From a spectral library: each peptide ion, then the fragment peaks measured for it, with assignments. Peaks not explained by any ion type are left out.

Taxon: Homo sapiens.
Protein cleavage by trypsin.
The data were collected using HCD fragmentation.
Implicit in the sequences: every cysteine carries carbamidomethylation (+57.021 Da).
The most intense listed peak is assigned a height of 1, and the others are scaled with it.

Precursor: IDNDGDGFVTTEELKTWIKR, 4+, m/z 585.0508
    m=120.081 i=0.67 = imm. F
    m=175.120 i=0.13 = y1
    m=201.124 i=0.12 = a2
    m=203.103 i=0.05 = int(TT)
    m=229.119 i=0.12 = b2
    m=230.078 i=0.09 = int(DN)
    m=461.191 i=0.04 = int(TTEE)
    m=468.935 i=0.06 = y11³⁺
    m=472.807 i=0.05 = y7²⁺
    m=537.328 i=0.08 = y8²⁺
    m=592.845 i=0.07 = y9-H2O²⁺
    m=601.849 i=0.19 = y9²⁺
    m=643.368 i=0.06 = y10-H2O²⁺
    m=652.374 i=0.39 = y10²⁺
    m=670.237 i=0.07 = b7-NH3
    m=687.264 i=0.10 = b7
    m=693.891 i=0.06 = y11-H2O²⁺
    m=702.898 i=1.00 = y11²⁺
    m=743.424 i=0.05 = y12-H2O²⁺
    m=752.432 i=0.42 = y12²⁺
    m=816.320 i=0.04 = b8-H2O
    m=817.306 i=0.09 = b8-NH3
    m=831.524 i=0.15 = y6
    m=834.329 i=0.10 = b8
    m=854.479 i=0.10 = y14²⁺
    m=854.980 i=0.13 = y14²⁺+i
    m=940.504 i=0.09 = y16²⁺
    m=944.604 i=0.08 = y7
    m=998.014 i=0.05 = y17²⁺
    m=998.513 i=0.08 = y17²⁺+i
    m=1073.657 i=0.06 = y8
    m=1202.687 i=0.05 = y9
Assignment confidence: 99%

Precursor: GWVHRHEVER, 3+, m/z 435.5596
    m=110.072 i=0.34 = imm. H
    m=112.087 i=0.03 = imm. R-NH3
    m=159.092 i=0.03 = imm. W
    m=175.119 i=0.19 = y1
    m=216.113 i=0.26 = a2
    m=237.135 i=0.03 = int(VH)
    m=244.108 i=0.29 = b2
    m=321.501 i=0.03 = y7³⁺
    m=335.170 i=0.04 = y5²⁺
    m=354.524 i=0.14 = y8³⁺
    m=387.204 i=0.05 = b6²⁺
    m=403.230 i=0.07 = y3
    m=413.220 i=0.15 = y6²⁺
    m=416.550 i=0.05 = y9³⁺
    m=473.237 i=0.04 = y7-NH3²⁺
    m=481.750 i=0.60 = y7²⁺
    m=522.772 i=0.04 = y8-NH3²⁺
    m=531.284 i=1.00 = y8²⁺
    m=669.333 i=0.09 = y5
Assignment confidence: 99%

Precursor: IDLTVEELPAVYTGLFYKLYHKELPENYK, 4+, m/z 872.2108
    m=129.102 i=0.10 = y1-H2O
    m=136.076 i=0.14 = imm. Y
    m=141.102 i=0.19 = int(PA-CO)
    m=169.097 i=0.49 = int(PA)
    m=187.144 i=0.09 = int(LT-CO)
    m=197.128 i=0.21 = int(LT-H2O)
    m=201.123 i=0.74 = a2
    m=215.139 i=0.23 = int(LT)
    m=229.118 i=1.00 = b2
    m=231.097 i=0.13 = int(EE-CO)
    m=241.081 i=0.20 = int(EE-H2O)
    m=259.092 i=0.37 = int(EE)
    m=268.165 i=0.35 = int(PAV)
    m=310.177 i=0.07 = y2
    m=312.155 i=0.65 = int(DLT-H2O)
    m=330.165 i=0.30 = int(DLT)
    m=341.146 i=0.08 = int(PEN)
    m=342.202 i=0.20 = b3
    m=354.165 i=0.11 = int(EEL-H2O)
    m=358.160 i=0.39 = int(VEE)
    m=372.177 i=0.15 = int(EEL)
    m=411.223 i=0.47 = int(ELPA)
    m=424.219 i=0.19 = y3
    m=425.239 i=0.39 = b4-H2O
    m=429.234 i=0.14 = int(DLTV)
    m=431.229 i=0.09 = int(PAVY)
    m=443.250 i=0.21 = b4
    m=459.208 i=0.13 = int(TVEE)
    m=524.309 i=0.11 = b5-H2O
    m=633.287 i=0.08 = y5-NH3
    m=650.313 i=0.86 = y5
    m=763.397 i=0.24 = y6
    m=782.395 i=0.08 = b7-H2O
    m=858.452 i=0.29 = y21³⁺
    m=858.786 i=0.54 = y21³⁺+i
    m=892.439 i=0.15 = y7
    m=936.483 i=0.10 = y14²⁺
    m=1020.537 i=0.16 = y8
    m=1021.540 i=0.31 = y16²⁺
    m=1063.562 i=0.08 = b10-H2O
    m=1072.064 i=0.30 = y17²⁺
    m=1072.564 i=0.44 = y17²⁺+i
    m=1144.592 i=0.08 = y18-H2O²⁺
    m=1145.085 i=0.13 = y18-NH3²⁺
    m=1153.596 i=0.55 = y18²⁺
    m=1157.593 i=0.16 = y9
    m=1203.132 i=0.21 = y19²⁺
    m=1238.654 i=0.15 = y20²⁺
    m=1278.671 i=0.12 = y21-NH3²⁺
    m=1287.186 i=0.77 = y21²⁺
    m=1320.660 i=0.11 = y10
    m=1433.741 i=0.09 = y11
Assignment confidence: 99%